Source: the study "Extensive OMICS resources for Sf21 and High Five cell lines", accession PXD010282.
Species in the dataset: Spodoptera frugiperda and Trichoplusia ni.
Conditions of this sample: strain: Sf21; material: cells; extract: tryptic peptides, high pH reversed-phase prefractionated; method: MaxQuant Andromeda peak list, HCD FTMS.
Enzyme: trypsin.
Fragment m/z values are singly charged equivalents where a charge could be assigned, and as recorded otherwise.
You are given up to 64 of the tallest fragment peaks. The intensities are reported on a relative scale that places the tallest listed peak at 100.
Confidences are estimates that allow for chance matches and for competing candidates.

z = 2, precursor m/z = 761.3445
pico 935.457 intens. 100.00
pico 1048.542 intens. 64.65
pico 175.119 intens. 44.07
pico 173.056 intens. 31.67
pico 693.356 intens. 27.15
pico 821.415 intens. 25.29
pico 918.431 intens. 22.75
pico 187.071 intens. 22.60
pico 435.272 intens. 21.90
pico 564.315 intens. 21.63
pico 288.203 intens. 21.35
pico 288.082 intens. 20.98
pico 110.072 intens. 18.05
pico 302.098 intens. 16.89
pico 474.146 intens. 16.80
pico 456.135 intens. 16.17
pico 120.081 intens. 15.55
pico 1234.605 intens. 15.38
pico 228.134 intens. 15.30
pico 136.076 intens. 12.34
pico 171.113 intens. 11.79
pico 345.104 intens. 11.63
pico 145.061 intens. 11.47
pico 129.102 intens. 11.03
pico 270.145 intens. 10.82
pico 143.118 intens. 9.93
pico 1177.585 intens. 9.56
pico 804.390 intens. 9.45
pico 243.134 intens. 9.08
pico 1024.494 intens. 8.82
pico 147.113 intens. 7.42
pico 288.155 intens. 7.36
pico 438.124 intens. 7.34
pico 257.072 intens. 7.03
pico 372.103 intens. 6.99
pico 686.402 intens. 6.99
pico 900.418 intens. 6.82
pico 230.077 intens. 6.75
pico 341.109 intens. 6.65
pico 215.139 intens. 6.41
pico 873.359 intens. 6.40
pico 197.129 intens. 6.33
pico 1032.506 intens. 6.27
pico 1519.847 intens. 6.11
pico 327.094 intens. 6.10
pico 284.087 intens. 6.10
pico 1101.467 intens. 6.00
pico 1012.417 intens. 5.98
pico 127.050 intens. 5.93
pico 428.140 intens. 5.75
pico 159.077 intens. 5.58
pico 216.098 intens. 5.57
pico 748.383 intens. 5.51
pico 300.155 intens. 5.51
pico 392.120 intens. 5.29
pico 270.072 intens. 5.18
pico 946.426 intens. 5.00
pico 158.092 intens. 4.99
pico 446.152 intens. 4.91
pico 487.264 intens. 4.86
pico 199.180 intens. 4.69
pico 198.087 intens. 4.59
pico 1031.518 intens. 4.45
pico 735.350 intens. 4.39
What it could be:
1) DGDGEINQEEFLR (99%)
Formula: C63H96N18O26; Theoretical neutral mass: 1520.6743 Da; Mass error: +0.1 ppm; Explained intensity: 73%; Cleavages seen: 11 of 12; Neutral mass: 1520.674 Da
Interpreted peaks:
- 120.081: imm. F
- 145.061: a2
- 158.092: y1-NH3
- 159.077: int GE-CO
- 173.056: b2
- 175.119: y1
- 187.071: int GE
- 215.139: int EI-CO
- 228.134: int IN
- 230.077: int GDG
- 243.134: int EI
- 270.072: b3-H2O
- 284.087: int DGE-H2O
- 288.082: b3
- 288.203: y2
- 300.155: int GEI
- 302.098: int DGE
- 327.094: b4-H2O
- 345.104: b4
- 435.272: y3
- 446.152: a5
- 456.135: b5-H2O
- 474.146: b5
- 564.315: y4
- 693.356: y5
- 804.390: y6-NH3
- 821.415: y6
- 918.431: y7-NH3
- 935.457: y7
- 1031.518: y8-NH3
- 1048.542: y8
- 1177.585: y9
- 1234.605: y10